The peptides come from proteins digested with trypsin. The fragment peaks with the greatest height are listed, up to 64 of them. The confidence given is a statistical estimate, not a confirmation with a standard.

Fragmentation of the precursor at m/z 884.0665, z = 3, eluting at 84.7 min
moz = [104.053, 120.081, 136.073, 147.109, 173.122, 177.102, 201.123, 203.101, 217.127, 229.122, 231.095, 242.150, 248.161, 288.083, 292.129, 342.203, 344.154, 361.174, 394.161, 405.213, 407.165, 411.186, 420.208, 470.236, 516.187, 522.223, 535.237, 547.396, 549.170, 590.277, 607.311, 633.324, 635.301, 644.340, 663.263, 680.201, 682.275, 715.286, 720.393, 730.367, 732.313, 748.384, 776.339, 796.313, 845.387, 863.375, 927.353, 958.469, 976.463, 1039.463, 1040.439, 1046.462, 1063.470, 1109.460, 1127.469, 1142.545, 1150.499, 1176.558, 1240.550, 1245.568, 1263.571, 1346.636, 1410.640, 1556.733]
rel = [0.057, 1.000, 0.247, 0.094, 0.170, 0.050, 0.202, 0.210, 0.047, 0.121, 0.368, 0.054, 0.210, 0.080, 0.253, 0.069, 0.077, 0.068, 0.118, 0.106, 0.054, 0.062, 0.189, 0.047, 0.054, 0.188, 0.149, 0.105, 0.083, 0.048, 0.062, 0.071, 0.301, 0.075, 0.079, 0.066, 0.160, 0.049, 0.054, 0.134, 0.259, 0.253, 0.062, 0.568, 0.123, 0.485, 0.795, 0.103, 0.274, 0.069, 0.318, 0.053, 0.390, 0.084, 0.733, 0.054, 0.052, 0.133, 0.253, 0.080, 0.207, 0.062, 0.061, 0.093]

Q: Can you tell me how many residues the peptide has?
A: 23 residues.

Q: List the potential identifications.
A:
1) TEYQLLDIDDGFLSLMNM[Oxidation]DGDTK 0.99

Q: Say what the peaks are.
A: 104.053 immonium M; 120.081 immonium F; 136.073 immonium Y; 201.123 internal LS; 203.101 a2+; 231.095 b2+; 242.150 internal QL; 248.161 y2+; 288.083 internal DDG; 292.129 internal YQ; 342.203 internal LLD; 394.161 b3+; 405.213 internal YQL; 420.208 y4+; 522.223 b4+; 535.237 y5+; 607.311 a5+; 635.301 b5+; 682.275 y6+; 720.393 a6+; 730.367 b6-H2O+; 732.313 y7-CH4SO+; 748.384 b6+; 796.313 y7+; 927.353 y8+; 1040.439 y9+; 1063.470 y10-CH4SO+; 1109.460 y10-H2O+; 1127.469 y10+; 1176.558 y11-CH4SO+; 1240.550 y11+; 1245.568 b11-H2O+; 1263.571 b11+; 1410.640 b12+

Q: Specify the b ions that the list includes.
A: b2, b3, b4, b5, b6, b11 and b12.

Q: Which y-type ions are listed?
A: y2, y4, y5, y6, y7, y8, y9, y10 and y11.

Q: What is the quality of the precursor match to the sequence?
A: Taking 884.0681 as the calculated m/z, the error equals -1.9 ppm.

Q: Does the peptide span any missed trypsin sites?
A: No missed cleavages.